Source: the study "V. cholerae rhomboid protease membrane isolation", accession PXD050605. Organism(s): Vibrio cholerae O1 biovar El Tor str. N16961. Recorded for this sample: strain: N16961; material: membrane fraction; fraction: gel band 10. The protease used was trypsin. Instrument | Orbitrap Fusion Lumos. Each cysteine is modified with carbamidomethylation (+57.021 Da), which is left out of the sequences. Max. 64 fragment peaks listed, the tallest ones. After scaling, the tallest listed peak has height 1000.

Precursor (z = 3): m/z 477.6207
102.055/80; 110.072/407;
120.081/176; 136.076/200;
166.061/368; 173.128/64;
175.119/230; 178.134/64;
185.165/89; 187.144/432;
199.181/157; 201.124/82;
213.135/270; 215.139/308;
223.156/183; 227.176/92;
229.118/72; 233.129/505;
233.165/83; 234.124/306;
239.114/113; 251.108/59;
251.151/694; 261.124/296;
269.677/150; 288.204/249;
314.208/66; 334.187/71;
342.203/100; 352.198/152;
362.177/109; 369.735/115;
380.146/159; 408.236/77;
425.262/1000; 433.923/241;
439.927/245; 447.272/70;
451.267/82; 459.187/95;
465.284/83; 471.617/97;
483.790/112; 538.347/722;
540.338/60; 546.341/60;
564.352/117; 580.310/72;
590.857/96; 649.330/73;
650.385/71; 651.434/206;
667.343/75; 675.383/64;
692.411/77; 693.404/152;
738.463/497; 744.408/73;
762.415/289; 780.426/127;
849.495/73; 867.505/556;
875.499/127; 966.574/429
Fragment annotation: 175.119: y1 +R, 288.204: y2 +L, 425.262: y3 +H, 213.135: y3++, 538.347: y4 +I, 269.677: y4++, 651.434: y5 +L, 738.463: y6 +S, 369.735: y6++, 867.505: y7 +E, 966.574: y8 +V, 483.790: y8++, 540.338: y9++ +L, 590.857: y10++ +T, 439.927: y11+++ +H, 251.151: b2 +IH, 352.198: b3 +T, 465.284: b4 +L, 564.352: b5 +V, 780.426: b7 +ES, 408.236: y3-NH3, 849.495: y7-H2O, 650.385: y11-H2O++, 334.187: b3-H2O, 447.272: b4-H2O, 546.341: b5-H2O, 675.383: b6-H2O, 762.415: b7-H2O, 875.499: b8-H2O, 223.156: a2, 471.617: prec-H2O+++, 173.128: SL-CO internal, 187.144: TL-CO internal, 199.181: LI-CO internal, 201.124: SL internal, 215.139: TL internal, 227.176: LI internal, 229.118: VE internal, 239.114: HT internal, 314.208: TLV internal, 342.203: LVE internal, 451.267: HTLV internal, 102.055: immonium E, 110.072: immonium H
Proposed peptide: IHTLVESLIHLR
Probability correct: 99%
Lower-ranked matches: none close
Monoisotopic mass: 1429.8405 Da
Precursor mass error: -0.2 ppm
Explained intensity: 74%
Taxon: Vibrio cholerae
Observed mass: 1429.840 Da